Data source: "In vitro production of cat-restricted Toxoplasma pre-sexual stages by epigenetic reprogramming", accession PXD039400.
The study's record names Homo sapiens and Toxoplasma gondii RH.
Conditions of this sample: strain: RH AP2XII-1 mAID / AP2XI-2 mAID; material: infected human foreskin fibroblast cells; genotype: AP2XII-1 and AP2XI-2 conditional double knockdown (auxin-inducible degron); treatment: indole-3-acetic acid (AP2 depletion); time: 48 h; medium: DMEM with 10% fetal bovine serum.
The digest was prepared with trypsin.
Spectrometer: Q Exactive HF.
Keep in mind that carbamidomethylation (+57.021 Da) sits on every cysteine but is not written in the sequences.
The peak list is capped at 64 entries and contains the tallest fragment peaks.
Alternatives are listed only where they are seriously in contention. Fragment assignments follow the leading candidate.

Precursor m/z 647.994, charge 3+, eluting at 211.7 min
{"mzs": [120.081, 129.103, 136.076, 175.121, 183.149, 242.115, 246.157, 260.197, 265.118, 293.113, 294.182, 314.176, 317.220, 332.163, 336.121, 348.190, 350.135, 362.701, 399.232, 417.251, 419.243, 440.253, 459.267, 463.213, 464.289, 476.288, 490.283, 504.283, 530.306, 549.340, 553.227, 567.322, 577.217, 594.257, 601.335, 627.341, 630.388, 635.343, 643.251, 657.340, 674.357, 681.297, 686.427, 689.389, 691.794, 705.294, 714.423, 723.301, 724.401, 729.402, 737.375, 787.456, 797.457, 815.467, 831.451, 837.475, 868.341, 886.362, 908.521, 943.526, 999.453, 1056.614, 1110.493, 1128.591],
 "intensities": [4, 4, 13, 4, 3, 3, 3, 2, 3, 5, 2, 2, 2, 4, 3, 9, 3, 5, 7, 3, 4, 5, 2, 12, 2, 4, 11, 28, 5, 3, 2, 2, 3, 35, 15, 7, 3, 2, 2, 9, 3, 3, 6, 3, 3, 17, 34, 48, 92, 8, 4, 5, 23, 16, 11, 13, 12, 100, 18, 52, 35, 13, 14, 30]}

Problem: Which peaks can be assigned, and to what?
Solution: 886.362 [y7] | 943.526 [b8] | 723.301 [y6] | 999.453 [y8] | 594.257 [y5] | 714.423 [b6] | 504.283 [b4] | 797.457 [b7-18] | 705.294 [y6-18] | 815.467 [b7] | 601.335 [b5] | 1110.493 [y9-17] | 136.076 [imm. Y] | 1056.614 [b9] | 463.213 [y4] | 348.190 [y3] | 399.232 [b7-18^2] | 686.427 [a6] | 440.253 [int. PLTQ] | 293.113 [int. YE] | 120.081 [imm. F] | 129.103 [y1-18] | 476.288 [a4] | 265.118 [int. YE-28]

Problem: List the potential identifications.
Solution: KLDFPLTQLYEMDNSK 0.99

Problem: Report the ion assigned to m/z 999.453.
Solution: The annotation at m/z 999.453 is y8, which stands for the last 8 residues (LYEMDNSK), charge 1+.

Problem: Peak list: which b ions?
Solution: b4, b5, b6, b7, b8 and b9.

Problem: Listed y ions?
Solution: y3, y4, y5, y6, y7 and y8.

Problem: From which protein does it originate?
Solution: CAAX prenyl protease (TGRH88_000210, A0A7J6KF13, Toxoplasma gondii), residues 235 to 250.